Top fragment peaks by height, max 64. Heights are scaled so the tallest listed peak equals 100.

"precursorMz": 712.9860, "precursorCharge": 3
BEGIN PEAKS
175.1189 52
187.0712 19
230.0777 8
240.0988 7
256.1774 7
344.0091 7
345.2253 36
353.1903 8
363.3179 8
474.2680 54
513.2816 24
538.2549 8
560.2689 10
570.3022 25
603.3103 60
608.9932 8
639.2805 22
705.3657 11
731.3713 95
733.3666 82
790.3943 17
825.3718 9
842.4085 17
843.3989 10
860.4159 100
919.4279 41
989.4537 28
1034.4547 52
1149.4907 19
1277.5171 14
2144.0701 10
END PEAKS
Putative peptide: VREQGYGEDNEEQEEGLR
Assignment confidence: high
Next best: none
Formula: C86H133N27O37 | Cleavages seen: 14 of 17
Explained peaks:
175.1189 → y1
187.0712 → int(GE)
230.0777 → int(DN)
256.1774 → b2
345.2253 → y3
474.2680 → y4
513.2816 → b4
570.3022 → b5
603.3103 → y5
639.2805 → b11^2
705.3657 → a6
731.3713 → y6
733.3666 → b6
790.3943 → b7
842.4085 → y7-H2O
860.4159 → y7
919.4279 → b8
989.4537 → y8
1034.4547 → b9

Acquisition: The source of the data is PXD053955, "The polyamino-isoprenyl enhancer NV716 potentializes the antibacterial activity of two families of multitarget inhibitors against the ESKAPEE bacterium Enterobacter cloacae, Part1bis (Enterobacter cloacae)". organism=Enterobacter cloacae. Digested with trypsin. Acquisition instrument: Q Exactive Plus. The peak lists were processed by MaxQuant, which moves fragments of known charge to their 1+ m/z.